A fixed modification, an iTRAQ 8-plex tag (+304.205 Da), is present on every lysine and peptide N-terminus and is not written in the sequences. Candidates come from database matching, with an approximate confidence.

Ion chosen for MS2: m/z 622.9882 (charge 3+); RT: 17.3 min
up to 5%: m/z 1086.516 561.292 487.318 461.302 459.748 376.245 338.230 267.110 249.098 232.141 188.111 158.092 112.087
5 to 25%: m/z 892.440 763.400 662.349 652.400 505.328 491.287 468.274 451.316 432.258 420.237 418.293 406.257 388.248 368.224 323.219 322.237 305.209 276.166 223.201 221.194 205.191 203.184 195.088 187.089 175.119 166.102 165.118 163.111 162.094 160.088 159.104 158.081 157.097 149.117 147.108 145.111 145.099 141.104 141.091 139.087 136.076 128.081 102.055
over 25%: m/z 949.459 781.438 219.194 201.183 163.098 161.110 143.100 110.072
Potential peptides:
1. TVFEHGETTELSGR | very strong
Modifications: only the fixed ones; Chemical formula: C73[13C]7H127N22[15N]O28; Monoisotopic mass: 1865.9426 Da; Intensity explained: 35%; Backbone bonds with an ion: 13 of 13
Peaks accounted for: immonium E (102.055), immonium H (110.072), immonium R-NH3 (112.087), y1-NH3 (158.092), y3²⁺ (160.088), y1 (175.119), y2 (232.141), b1 (406.257), y4 (432.258), b5²⁺ (459.748), b2-H2O (487.318), b2 (505.328), y5 (561.292), b3 (652.400), y6 (662.349), y7 (763.400), b4 (781.438), y8 (892.440), y9 (949.459), y10 (1086.516)

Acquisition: The sample was taken from Acanthochromis polyacanthus. Whole brain proteins from AllPrep flow-through, acetone precipitated, urea lysis, trypsin digestion, Sep-Pak desalting, iTRAQ 8-plex labelling of pooled samples, SCX fractionation into 15 fractions, nanoLC-MS/MS on Q Exactive HF, positive mode, top-10 HCD, three technical replicates. Recorded for this sample: material: whole brain; time: juvenile, 5 weeks old; extract: protein, tryptic peptides, SCX fractionated; mixed channels: control and elevated CO2 (short-term, long-term, inter-generational) for sensitive and tolerant parental phenotypes. Protease: trypsin. The mass spectrometer used for acquisition was Q Exactive HF.